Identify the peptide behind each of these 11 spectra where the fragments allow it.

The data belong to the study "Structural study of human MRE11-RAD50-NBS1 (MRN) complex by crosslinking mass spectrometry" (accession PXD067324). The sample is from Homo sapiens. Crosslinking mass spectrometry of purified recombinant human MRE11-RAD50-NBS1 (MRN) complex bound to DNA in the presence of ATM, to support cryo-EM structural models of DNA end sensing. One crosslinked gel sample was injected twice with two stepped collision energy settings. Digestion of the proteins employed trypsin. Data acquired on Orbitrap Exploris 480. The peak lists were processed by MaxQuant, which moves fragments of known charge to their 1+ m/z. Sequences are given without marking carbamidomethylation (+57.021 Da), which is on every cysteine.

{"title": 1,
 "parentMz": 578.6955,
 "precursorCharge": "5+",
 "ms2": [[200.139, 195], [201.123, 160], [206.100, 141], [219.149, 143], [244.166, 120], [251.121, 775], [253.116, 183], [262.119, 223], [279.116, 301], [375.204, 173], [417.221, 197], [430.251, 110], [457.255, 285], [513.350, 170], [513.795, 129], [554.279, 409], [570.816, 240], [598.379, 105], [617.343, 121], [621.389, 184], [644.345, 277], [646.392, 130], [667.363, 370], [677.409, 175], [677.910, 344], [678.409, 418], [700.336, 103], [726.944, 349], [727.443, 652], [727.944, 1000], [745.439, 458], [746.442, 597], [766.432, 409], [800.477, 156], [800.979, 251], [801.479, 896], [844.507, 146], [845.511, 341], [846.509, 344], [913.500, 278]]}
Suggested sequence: VTM[+15.9949]LRPKEDENSWFNLFVIHQNR
Chance of being right: 0.90
Competing matches: none in contention
Chemical formula: C129H197N37O37S | Explained intensity: 26% | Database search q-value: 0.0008 | Protein: Double-strand break repair protein MRE11 (MRE11, P49959) | Position in protein: 198-220 | Taxon: Homo sapiens
Labelled peaks:
554.279  y4
766.432  y6
667.363  y5
457.255  y7++
913.500  y7
644.345  y10++
570.816  y9++
417.221  y3
375.204  y6-NH3++
201.123  b2
513.795  y8++
617.343  b5
700.336  b12-NH3++

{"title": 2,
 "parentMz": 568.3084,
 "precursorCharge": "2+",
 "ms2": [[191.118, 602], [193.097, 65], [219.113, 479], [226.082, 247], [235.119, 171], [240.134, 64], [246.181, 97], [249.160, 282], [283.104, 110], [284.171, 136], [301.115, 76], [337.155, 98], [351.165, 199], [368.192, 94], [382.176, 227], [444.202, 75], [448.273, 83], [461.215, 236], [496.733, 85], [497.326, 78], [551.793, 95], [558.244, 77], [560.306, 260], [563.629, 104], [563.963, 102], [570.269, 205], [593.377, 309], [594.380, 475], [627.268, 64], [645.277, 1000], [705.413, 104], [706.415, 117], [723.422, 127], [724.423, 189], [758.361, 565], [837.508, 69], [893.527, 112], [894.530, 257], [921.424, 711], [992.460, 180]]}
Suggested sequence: ENGLEPHLVK
Chance of being right: 0.90
Competing matches: none in contention
Chemical formula: C50H82N14O16 | Explained intensity: 10% | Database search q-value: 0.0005 | Protein: Serine-protein kinase ATM (ATM, Q13315) | Position in protein: 1182-1191 | Taxon: Homo sapiens
Labelled peaks:
593.377  y5
226.082  b2-H2O
283.104  b3-H2O
246.181  y2
301.115  b3

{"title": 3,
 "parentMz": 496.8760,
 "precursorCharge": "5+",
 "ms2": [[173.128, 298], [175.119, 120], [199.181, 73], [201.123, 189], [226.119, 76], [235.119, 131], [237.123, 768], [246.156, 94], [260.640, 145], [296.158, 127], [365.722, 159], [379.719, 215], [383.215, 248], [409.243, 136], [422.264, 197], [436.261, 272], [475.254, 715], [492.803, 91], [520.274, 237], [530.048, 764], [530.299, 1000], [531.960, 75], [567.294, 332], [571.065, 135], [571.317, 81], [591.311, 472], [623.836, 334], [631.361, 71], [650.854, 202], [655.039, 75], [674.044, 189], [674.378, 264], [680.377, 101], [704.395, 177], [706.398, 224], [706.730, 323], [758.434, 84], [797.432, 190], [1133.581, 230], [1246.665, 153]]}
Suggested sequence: VTYPGAGKLPHIIGGSDLIAHHAR
Chance of being right: 0.99
Competing matches: none in contention
Chemical formula: C112H178N34O30 | Explained intensity: 51% | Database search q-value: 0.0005 | Protein: Nibrin (NBN, O60934) | Position in protein: 691-714 | Taxon: Homo sapiens
Labelled peaks:
591.311  y5
623.836  y12++
567.294  y11++
706.730  y21+++ isotope
173.128  a2
674.378  y20+++ isotope
383.215  y3
520.274  y4
1133.581  y11
706.398  y21+++
797.432  y15++
201.123  b2
674.044  y20+++
704.395  y6
1246.665  y12
260.640  y4++
409.243  y7++
235.119  internal PH
296.158  y5++
175.119  y1
680.377  y13++
246.156  y2
226.119  internal PGA
655.039  y19+++
531.960  y15+++
631.361  y18+++

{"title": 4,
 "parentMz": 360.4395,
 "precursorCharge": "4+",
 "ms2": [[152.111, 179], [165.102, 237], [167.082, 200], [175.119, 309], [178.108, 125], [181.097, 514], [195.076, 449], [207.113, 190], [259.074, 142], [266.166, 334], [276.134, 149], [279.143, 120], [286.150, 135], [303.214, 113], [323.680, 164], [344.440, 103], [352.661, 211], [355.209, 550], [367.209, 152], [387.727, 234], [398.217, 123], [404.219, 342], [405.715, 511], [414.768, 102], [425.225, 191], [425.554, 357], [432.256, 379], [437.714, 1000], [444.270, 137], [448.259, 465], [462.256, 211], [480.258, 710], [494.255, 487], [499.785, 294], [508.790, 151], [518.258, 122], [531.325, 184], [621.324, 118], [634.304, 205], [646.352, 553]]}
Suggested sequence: FQM[+15.9949]ELKDVERK
Chance of being right: 0.99
Competing matches: none in contention
Chemical formula: C62H103N17O20S | Explained intensity: 26% | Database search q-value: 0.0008 | Protein: DNA repair protein RAD50 (RAD50, Q92878) | Position in protein: 798-808 | Taxon: Homo sapiens
Labelled peaks:
646.352  y5
432.256  y3
266.166  y4++
499.785  y8-H2O++
387.727  y6++
531.325  y4
152.111  y2++
323.680  y5++
508.790  y8++
276.134  b2
444.270  y7++
303.214  y2
344.440  p-CH4SO++++

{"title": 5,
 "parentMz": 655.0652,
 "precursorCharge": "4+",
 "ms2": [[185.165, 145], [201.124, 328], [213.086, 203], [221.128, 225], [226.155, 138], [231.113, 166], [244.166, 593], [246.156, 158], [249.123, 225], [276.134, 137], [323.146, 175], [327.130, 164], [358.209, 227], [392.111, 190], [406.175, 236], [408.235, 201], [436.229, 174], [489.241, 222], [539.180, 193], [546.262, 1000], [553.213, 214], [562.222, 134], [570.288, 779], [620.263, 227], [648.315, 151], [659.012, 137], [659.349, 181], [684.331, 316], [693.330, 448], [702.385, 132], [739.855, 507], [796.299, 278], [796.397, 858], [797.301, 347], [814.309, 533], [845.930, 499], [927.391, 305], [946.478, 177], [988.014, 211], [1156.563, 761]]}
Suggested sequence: QFFM[+15.9949]EDIVLANHPDIFNPDNPK
Chance of being right: 0.90
Competing matches: none in contention
Chemical formula: C119H173N29O36S | Explained intensity: 61% | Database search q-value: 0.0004 | Protein: Double-strand break repair protein MRE11 (MRE11, P49959) | Position in protein: 306-327 | Taxon: Homo sapiens
Labelled peaks:
796.397  y14++
570.288  y5
1156.563  y10
244.166  y2
814.309  b6
739.855  y13++
845.930  y15++
684.331  y6
927.391  b7
796.299  b6-H2O
406.175  b3-NH3
358.209  y3
553.213  b4-NH3
213.086  internal PD
539.180  internal FM[+15.9949]ED
392.111  internal M[+15.9949]ED
323.146  internal ANH
436.229  internal LANH
327.130  internal NPD
226.155  y2-H2O
276.134  b2

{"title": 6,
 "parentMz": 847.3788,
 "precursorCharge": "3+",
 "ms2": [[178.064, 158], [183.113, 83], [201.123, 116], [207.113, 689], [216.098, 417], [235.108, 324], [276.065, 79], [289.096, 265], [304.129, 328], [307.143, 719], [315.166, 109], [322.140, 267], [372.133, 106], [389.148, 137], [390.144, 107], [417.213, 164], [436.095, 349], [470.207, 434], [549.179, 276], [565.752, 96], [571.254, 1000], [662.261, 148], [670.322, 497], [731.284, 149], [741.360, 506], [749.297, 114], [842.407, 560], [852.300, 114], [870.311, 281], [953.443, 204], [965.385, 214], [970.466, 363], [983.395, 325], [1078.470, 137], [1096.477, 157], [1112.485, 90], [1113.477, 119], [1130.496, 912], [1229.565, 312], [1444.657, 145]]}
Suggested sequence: SFSLCCDLLSQVCQTAVTYCK
Chance of being right: 0.99
Competing matches: none in contention
Chemical formula: C106H170N28O36S4 | Explained intensity: 95% | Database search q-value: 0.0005 | Protein: Serine-protein kinase ATM (ATM, Q13315) | Position in protein: 1490-1510 | Taxon: Homo sapiens
Labelled peaks:
571.254  y4
1130.496  y9
307.143  y2
207.113  a2
842.407  y7
741.360  y6
670.322  y5
470.207  y3
216.098  internal SQ
970.466  y8
436.095  internal CCD
304.129  b3-H2O
983.395  b8
235.108  b2
1229.565  y10
870.311  b7
549.179  internal LCCD
322.140  b3
289.096  internal CQ
965.385  b8-H2O
953.443  y8-NH3
417.213  b4-H2O
1096.477  b9
1444.657  y12
1078.470  b9-H2O
389.148  internal CDL
1113.477  y9-NH3
201.123  internal SL
852.300  b7-H2O
315.166  internal SQV
390.144  internal CQT
372.133  internal CQT-H2O
565.752  y9++
1112.485  y9-H2O
183.113  internal SL-H2O
276.065  internal CD

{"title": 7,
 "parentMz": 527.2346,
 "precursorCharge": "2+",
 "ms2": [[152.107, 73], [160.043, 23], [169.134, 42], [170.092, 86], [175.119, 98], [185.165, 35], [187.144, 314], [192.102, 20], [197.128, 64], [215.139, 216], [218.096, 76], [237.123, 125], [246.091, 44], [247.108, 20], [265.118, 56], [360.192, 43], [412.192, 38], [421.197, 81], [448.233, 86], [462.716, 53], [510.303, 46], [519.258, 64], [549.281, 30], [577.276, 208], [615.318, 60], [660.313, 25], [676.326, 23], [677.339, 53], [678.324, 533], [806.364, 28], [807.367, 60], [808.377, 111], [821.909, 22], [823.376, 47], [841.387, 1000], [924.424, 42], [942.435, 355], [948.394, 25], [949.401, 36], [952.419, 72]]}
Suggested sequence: NMMQLCTR
Chance of being right: 0.90
Competing matches: none in contention
Chemical formula: C40H72N14O13S3 | Explained intensity: 10% | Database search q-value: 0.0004 | Protein: Serine-protein kinase ATM (ATM, Q13315) | Position in protein: 778-785 | Taxon: Homo sapiens
Labelled peaks:
808.377  y6
175.119  y1
218.096  a2
677.339  y5
246.091  b2
549.281  y4
660.313  y5-NH3

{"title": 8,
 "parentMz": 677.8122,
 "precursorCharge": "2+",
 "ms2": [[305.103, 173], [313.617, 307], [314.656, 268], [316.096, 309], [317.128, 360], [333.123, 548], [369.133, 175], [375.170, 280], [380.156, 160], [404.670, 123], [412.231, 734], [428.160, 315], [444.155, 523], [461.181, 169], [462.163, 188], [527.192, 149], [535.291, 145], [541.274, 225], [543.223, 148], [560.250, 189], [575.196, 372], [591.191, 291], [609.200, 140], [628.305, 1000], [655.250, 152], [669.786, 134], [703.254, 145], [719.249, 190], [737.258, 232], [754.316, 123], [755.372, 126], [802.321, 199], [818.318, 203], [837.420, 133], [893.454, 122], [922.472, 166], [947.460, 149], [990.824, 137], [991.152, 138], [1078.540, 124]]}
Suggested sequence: EM[+15.9949]GQMQVLQM[+15.9949]K
Chance of being right: 0.60
Competing matches: EM[+15.9949]GQM[+15.9949]QVLQMK (prob. 0.30)
Positional isomers that this scan does not fully resolve.
Protein: DNA repair protein RAD50 (RAD50, Q92878) | Position in protein: 1044-1054 | Taxon: Homo sapiens
Labelled peaks (top candidate):
333.123  internal M[+15.9949]GQ
444.155  b4-H2O
575.196  b5-H2O
317.128  internal GQM
316.096  b3-H2O
802.321  b7-H2O
462.163  b4
535.291  y4
703.254  b6-H2O
1078.540  y9
893.454  y7

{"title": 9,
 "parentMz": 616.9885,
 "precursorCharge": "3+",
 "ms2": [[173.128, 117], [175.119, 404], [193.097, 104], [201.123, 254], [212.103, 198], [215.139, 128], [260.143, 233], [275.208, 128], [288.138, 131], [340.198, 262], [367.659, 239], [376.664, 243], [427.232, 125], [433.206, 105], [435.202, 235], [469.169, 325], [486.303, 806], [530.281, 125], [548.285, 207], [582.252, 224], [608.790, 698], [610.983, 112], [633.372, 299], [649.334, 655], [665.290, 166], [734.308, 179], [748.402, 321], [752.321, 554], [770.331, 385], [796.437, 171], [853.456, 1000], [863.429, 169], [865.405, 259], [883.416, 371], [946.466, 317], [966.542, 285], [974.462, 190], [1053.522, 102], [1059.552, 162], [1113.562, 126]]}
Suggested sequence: HSDELTSLLGYFPNKK
Chance of being right: 0.99
Competing matches: none in contention
Chemical formula: C84H129N21O26 | Explained intensity: 60% | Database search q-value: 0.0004 | Protein: DNA repair protein RAD50 (RAD50, Q92878) | Position in protein: 559-574 | Taxon: Homo sapiens
Labelled peaks:
853.456  y7
486.303  y4
752.321  b7-H2O
770.331  b7
883.416  b8
469.169  b4
633.372  y5
966.542  y8
340.198  internal PNK
865.405  b8-H2O
201.123  internal SL
376.664  b7-H2O++
582.252  b5
212.103  internal PN
796.437  y6
665.290  b6-H2O
215.139  internal LT
275.208  y2
427.232  y7++
173.128  internal SL-CO
610.983  p-H2O+++
433.206  b8-H2O++
1053.522  b10

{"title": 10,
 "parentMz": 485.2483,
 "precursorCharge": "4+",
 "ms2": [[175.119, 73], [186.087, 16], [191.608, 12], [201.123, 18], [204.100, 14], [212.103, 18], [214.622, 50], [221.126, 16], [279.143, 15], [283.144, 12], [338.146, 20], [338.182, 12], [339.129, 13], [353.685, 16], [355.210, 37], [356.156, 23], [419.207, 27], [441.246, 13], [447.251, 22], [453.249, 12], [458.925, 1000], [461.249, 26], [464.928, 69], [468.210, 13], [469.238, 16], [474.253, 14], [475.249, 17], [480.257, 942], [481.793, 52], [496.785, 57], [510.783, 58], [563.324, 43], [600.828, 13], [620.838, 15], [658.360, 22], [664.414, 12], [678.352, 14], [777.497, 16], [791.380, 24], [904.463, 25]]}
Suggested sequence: NPSGINDDYGQLKNFKK
Chance of being right: 0.90
Competing matches: none in contention
Chemical formula: C85H132N24O28 | Explained intensity: 9% | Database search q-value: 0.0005 | Protein: Nibrin (NBN, O60934) | Position in protein: 671-687 | Taxon: Homo sapiens
Labelled peaks:
481.793  y8++
563.324  y9++
356.156  b4
338.146  b4-H2O
212.103  b2
777.497  y6
469.238  b5
620.838  y10++
678.352  y11++
339.129  b4-NH3
441.246  a5
664.414  y5

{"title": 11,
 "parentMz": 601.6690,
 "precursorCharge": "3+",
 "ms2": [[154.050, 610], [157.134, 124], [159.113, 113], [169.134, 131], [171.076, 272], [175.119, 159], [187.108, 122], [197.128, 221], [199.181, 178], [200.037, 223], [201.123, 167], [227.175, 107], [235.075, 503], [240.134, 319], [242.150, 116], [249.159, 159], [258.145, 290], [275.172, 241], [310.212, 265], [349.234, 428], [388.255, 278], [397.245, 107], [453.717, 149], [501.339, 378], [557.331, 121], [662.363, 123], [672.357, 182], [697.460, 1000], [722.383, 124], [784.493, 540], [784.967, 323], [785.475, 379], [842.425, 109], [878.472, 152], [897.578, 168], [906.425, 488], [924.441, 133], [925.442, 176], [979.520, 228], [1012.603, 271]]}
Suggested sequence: SM[+15.9949]SVEKIDISPVLLQK
Chance of being right: 0.99
Competing matches: none in contention
Chemical formula: C79H139N19O26S | Explained intensity: 72% | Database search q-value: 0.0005 | Protein: Double-strand break repair protein MRE11 (MRE11, P49959) | Position in protein: 156-171 | Taxon: Homo sapiens
Labelled peaks:
697.460  y6
784.493  y7
235.075  b2
906.425  b8
349.234  y6++
785.475  y14++ isotope
501.339  y4
784.967  y14++
258.145  y2-NH3
388.255  y3
171.076  b2-CH4SO
1012.603  y9
310.212  internal PVL
275.172  y2
197.128  internal PV
199.181  internal LL-CO
897.578  y8
201.123  internal IS
453.717  b8++
169.134  internal PV-CO
187.108  internal SV
242.150  internal LQ
159.113  internal SV-CO
842.425  b8-CH4SO
227.175  internal LL
397.245  internal ISPV